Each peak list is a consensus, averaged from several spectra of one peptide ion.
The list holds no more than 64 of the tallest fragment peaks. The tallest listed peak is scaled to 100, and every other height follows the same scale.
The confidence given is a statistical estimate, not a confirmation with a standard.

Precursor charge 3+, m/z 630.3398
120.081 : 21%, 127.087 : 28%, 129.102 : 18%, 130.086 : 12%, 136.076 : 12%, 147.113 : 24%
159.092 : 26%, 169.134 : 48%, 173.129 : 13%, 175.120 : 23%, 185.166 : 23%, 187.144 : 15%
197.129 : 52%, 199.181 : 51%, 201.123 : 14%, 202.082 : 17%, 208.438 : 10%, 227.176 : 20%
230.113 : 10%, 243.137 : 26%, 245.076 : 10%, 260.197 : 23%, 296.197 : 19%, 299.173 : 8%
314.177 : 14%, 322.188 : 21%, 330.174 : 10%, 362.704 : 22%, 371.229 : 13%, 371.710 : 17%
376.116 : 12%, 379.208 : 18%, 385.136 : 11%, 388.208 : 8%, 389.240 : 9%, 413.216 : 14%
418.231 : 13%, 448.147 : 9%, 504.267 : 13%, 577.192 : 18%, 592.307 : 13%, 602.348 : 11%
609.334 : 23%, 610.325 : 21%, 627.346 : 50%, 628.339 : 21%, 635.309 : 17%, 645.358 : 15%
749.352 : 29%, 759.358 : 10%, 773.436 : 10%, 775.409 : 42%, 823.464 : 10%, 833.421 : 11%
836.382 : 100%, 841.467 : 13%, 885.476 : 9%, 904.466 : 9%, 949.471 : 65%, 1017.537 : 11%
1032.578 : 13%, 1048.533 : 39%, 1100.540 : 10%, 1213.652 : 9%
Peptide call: AK[+43.0058]STLTPVVISNMDEIK
Reliability: moderate
Alternative assignments: [+43.0058]-AKSTLTPVVISNMDEIK (very low)
The doubt is over which residue is modified.
Protein: PTS system glucose-specific EIIA component (crr, P69783); Location: 132-148
Identified fragments for the leading candidate:
- y1, 147.11
- y2, 260.20
- y3, 389.24
- y4, 504.27
- y5, 635.31
- y6, 749.35
- y7, 836.38
- y8, 949.47
- y9, 1048.53
- b3, 330.17
- b6, 645.36
- b7 2+, 371.71
- b8, 841.47
- y1-H2O, 129.10
- y1-NH3, 130.09
- y3-H2O, 371.23
- b4-H2O, 413.22
- b6-H2O, 627.35
- b6-NH3, 628.34
- b6-H2O 2+, 314.18
- b7-H2O 2+, 362.70
- b8-H2O, 823.46
- internal PV-CO, 169.13
- internal IS-CO, 173.13
- internal PV, 197.13
- internal IS, 201.12
- internal SN, 202.08
- internal EI, 243.14
- internal DE, 245.08
- internal PVV, 296.20
- internal MDE, 376.12
- internal SNMD, 448.15

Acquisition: The sample comes from Escherichia coli. Fragmentation by HCD.